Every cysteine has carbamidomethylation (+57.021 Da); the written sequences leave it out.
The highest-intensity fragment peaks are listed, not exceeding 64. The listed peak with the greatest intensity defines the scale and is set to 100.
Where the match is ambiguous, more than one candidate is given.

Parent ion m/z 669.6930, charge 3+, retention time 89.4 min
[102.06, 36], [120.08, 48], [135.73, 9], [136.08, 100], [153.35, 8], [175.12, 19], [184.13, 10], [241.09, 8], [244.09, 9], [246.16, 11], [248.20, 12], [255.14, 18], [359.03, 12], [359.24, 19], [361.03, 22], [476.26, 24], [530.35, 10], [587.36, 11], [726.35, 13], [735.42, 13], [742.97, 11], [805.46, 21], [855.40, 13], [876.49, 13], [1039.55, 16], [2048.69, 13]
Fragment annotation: 175.12 y1, 246.16 y2, 359.24 y3, 587.36 y5, 805.46 y7, 876.49 y8, 1039.55 y9, 244.09 b2, 102.06 imm(E), 120.08 imm(F), 136.08 imm(Y)
Best hit: NELLNEAALYAAFLDIAR
Confidence: very likely, 90%
Next best: n/a
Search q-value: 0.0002
From protein: Signal peptidase I (lepB, A0A0B7GS14)
Neutral mass: 2006.057 Da
Order not shown by the fragments: N1-E2, L3-L9, A12-F13, L14-D15

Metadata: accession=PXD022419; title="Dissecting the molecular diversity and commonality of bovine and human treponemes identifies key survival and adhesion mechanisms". Recorded for this sample: material: cell pellet. Enzyme: trypsin. What were the spectra measured on? Q Exactive.